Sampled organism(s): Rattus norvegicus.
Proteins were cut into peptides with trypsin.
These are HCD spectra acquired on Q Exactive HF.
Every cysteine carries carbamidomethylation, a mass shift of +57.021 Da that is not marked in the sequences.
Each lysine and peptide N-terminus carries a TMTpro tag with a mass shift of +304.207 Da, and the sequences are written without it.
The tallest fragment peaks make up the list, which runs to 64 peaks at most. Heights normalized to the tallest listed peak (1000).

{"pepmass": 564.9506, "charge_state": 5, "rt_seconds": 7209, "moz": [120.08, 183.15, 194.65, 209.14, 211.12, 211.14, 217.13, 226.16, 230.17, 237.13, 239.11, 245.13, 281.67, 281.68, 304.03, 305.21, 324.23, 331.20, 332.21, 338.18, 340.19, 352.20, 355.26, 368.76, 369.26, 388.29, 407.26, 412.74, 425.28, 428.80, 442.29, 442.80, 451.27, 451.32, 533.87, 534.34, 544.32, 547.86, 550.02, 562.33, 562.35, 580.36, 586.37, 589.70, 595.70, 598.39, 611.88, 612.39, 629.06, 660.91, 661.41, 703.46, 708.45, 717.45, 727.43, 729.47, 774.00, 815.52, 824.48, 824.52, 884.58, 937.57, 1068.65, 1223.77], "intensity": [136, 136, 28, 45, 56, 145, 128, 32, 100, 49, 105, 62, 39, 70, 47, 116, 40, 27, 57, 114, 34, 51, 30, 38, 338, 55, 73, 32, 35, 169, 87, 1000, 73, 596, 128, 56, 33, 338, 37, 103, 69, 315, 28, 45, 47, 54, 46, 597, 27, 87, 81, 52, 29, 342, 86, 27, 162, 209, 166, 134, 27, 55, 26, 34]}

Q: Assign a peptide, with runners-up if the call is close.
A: KFPLEPLITHVLPFEK, probability 99%

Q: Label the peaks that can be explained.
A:
  451.32 y_1
  226.16 y_1 2+
  580.36 y_2
  727.43 y_3
  824.48 y_4
  412.74 y_4 2+
  937.57 y_5
  369.26 b_1 2+
  884.58 b_2
  442.80 b_2 2+
  547.86 b_4 2+
  1223.77 b_5
  612.39 b_5 2+
  660.91 b_6 2+
  717.45 b_7 2+
  774.00 b_8 2+
  824.52 b_9 2+
  595.70 b_10 3+
  562.35 y_2-H2O
  281.68 y_2-H2O 2+
  708.45 b_7-H2O 2+
  815.52 b_9-H2O 2+
  183.15 internal PL-CO
  209.14 internal HV-CO
  211.12 internal TH-CO
  211.14 internal PL
  217.13 internal FP-CO
  237.13 internal HV
  239.11 internal TH
  245.13 internal FP
  324.23 internal PLI
  338.18 internal THV
  340.19 internal PLE
  352.20 internal ITH
  425.28 internal PLIT
  451.27 internal ITHV
  562.33 internal PLITH
  661.41 internal PLITHV
  120.08 immonium F
  305.21 whole tag

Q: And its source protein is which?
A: Alcohol dehydrogenase 1 (Adh1, P06757), residues 341 to 356; it is shared, with other genes numbering 2.

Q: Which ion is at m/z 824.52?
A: The ion b_9 2+ gives the peak at m/z 824.52; it corresponds to the first 9 residues (KFPLEPLIT), charge 2+.